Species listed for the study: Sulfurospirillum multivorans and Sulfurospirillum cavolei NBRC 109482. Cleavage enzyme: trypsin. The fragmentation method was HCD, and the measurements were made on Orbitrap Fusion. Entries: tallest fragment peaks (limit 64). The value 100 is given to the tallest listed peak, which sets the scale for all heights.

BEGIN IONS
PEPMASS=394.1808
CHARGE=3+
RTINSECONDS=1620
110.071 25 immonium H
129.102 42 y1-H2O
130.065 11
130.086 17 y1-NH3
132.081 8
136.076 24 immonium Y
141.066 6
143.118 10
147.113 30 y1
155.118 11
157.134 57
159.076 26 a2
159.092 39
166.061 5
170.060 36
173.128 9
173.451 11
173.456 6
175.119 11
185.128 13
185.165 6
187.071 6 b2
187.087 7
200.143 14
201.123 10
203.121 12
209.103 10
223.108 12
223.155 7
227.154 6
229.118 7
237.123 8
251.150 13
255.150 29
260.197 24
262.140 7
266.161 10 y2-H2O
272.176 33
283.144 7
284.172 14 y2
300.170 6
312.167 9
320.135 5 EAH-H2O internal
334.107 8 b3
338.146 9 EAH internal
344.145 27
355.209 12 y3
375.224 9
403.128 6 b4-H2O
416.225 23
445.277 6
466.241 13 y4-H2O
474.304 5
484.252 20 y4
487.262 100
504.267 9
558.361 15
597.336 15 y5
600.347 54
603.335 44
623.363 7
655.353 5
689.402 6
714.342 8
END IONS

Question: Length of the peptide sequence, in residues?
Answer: The peptide has 10 residues.

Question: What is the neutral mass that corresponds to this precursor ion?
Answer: The calculation (m/z − 1.00728) × 3 returns 1179.521 Da.

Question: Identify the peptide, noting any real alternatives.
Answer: DAM[Oxidation]SYIEAHK, probability 99%

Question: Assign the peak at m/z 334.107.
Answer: The signal at m/z 334.107 is annotated b3: the first 3 residues (DAM), charge 1+.